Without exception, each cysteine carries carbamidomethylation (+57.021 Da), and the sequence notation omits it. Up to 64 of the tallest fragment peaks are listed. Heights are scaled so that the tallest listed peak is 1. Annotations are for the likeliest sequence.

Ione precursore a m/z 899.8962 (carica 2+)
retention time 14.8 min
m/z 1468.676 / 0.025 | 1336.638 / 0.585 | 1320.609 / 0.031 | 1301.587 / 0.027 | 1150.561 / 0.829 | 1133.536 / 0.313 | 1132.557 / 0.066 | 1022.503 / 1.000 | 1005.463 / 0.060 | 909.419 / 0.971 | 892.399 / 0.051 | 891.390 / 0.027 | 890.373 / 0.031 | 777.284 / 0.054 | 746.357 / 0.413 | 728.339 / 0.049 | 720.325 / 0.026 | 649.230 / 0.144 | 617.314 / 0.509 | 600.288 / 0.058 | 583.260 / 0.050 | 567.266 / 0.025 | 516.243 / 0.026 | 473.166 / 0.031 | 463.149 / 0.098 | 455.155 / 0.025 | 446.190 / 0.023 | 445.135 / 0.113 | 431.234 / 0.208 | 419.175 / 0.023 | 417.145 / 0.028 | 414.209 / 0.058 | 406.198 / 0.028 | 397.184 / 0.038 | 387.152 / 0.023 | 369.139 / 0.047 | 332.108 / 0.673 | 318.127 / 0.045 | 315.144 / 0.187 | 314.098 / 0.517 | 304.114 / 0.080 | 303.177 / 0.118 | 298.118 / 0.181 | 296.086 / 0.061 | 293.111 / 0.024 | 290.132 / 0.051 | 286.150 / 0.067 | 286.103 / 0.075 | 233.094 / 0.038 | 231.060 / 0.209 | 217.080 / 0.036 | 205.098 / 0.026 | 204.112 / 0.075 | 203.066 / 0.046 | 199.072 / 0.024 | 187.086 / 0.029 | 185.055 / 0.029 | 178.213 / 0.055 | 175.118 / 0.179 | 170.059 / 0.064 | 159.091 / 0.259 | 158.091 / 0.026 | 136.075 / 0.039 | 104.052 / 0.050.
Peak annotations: 175.118 y1 +R, 303.177 y2 +Q, 431.234 y3 +Q, 617.314 y4 +W, 746.357 y5 +E, 909.419 y6 +Y, 1022.503 y7 +L, 1150.561 y8 +Q, 1336.638 y9 +W, 231.060 b2 +DD, 332.108 b3 +T, 463.149 b4 +M, 649.230 b5 +W, 777.284 b6 +Q, 890.373 b7 +L, 158.091 y1-NH3, 286.150 y2-NH3, 414.209 y3-NH3, 600.288 y4-NH3, 728.339 y5-H2O, 892.399 y6-NH3, 1132.557 y8-H2O, 1133.536 y8-NH3, 567.266 y8-NH3²⁺, 314.098 b3-H2O, 445.135 b4-H2O, 203.066 a2, 304.114 a3, 199.072 internal DT-H2O, 205.098 internal TM-CO, 217.080 internal DT, 233.094 internal TM, 290.132 internal MW-CO, 293.111 internal YE, 315.144 internal WQ, 318.127 internal MW, 406.198 internal LYE, 419.175 internal TMW, 104.052 imm M, 136.075 imm Y, 159.091 imm W
Suggested sequence: DDTMWQLYEWQQR
Assignment confidence: confident
Runners-up: n/a
Modified residues: none
Molecular formula: C80H111N21O25S
Monoisotopic mass: 1797.7781 Da
Mass error: -0.1 ppm
Matched intensity: 89%
Bonds covered: 11 of 12
Observed mass: 1797.778 Da

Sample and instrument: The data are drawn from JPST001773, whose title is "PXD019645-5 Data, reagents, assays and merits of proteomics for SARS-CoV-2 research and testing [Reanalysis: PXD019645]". The proteins underwent trypsin digestion. Instrument of acquisition: Orbitrap Fusion Lumos.